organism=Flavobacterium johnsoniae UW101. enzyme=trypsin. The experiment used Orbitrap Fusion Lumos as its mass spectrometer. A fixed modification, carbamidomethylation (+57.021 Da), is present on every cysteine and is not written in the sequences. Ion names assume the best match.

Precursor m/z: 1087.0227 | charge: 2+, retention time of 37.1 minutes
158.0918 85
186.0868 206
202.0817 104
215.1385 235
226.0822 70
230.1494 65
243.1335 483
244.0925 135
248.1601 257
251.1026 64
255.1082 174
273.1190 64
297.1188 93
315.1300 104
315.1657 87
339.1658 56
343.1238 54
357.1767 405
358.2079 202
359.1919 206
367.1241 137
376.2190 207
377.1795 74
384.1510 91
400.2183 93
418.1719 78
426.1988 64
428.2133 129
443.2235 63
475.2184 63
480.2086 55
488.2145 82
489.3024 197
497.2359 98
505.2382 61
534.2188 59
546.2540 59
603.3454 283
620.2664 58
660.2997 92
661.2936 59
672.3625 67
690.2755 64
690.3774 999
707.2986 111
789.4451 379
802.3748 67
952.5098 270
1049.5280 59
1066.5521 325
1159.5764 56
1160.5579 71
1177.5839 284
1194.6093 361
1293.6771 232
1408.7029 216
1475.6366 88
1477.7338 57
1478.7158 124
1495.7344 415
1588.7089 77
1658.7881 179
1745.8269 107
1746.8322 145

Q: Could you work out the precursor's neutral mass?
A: (m/z − 1.00728) × 2 = 2172.031 Da.

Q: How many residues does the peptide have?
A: Peptide length = 19 residues.

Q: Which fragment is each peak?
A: y2 (248.16), y3 (376.22), y4 (489.30), y5 (603.35), y6 (690.38), y7 (789.45), y8 (952.51), y9 (1066.55), y10 (1194.61), y11 (1293.68), y12 (1408.70), y13 (1495.73), y14 (1658.79), y15 (1745.83), b2 (243.13), b3 (357.18), b4 (428.21), y2-H2O (230.15), y3-H2O (358.21), y3-NH3 (359.19), y6-H2O (672.36), y9-NH3 (1049.53), y10-NH3 (1177.58), y13-H2O (1477.73), y13-NH3 (1478.72), b3-H2O (339.17), b5-H2O (497.24), b6-H2O (660.30), a2 (215.14), a4 (400.22), internal-NA-CO (158.09), internal-NA (186.09), internal-SN (202.08), internal-EN-H2O (226.08), internal-EN (244.09), internal-SY (251.10), internal-NAS-H2O (255.11), internal-NAS (273.12), internal-ENA-H2O (297.12), internal-ENA (315.13), internal-SNL (315.17), internal-NYV (377.18), internal-SNLQ (443.22), internal-VQNY (505.24), y15 iso1 (1746.83)

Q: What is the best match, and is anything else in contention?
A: IENASYSDVQNYVSNLQTK
How sure: 0.99
Alternatives: none found

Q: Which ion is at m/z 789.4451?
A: Peak m/z 789.4451 -> y7: the last 7 residues (VSNLQTK), charge 1+.